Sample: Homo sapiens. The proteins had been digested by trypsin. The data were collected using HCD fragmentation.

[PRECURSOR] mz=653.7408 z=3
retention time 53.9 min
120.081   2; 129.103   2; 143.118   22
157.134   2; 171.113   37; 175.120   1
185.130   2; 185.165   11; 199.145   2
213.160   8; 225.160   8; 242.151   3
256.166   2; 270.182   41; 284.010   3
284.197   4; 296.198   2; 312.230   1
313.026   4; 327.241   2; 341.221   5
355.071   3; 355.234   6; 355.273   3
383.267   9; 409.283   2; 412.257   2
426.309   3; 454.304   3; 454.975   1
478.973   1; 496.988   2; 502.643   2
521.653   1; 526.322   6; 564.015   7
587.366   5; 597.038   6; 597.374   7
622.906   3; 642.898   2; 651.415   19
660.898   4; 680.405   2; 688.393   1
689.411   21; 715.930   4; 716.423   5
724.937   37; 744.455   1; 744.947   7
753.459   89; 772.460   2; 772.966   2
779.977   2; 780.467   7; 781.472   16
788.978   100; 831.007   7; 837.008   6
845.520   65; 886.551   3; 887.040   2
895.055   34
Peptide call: AVVLAGFGGLNKLRLFRK, probability 90%
Modified residues: none
Elemental formula: C92H155N27O20
Cleavages seen: 6 of 17
Taxon: Homo sapiens
Peak assignments:
* 120.081 = imm F
* 129.103 = y1-18
* 143.118 = a2
* 157.134 = int LA-28
* 171.113 = b2
* 185.130 = int LA
* 185.165 = int VL-28
* 199.145 = int VV
* 213.160 = int VL
* 242.151 = int LAG
* 270.182 = b3
* 284.197 = int VLA
* 312.230 = int VVL
* 341.221 = int VLAG
* 355.273 = a4
* 383.267 = b4
* 426.309 = a5
* 454.304 = b5
* 564.015 = y15^3
* 597.038 = y16^3
* 597.374 = y16^3 13C
* 622.906 = y10^2
* 642.898 = y11-17^2
* 651.415 = y11^2
* 744.947 = y13-17^2
* 753.459 = y13^2
* 780.467 = y14-17^2
* 788.978 = y14^2
* 837.008 = y15-17^2
* 845.520 = y15^2
* 895.055 = y16^2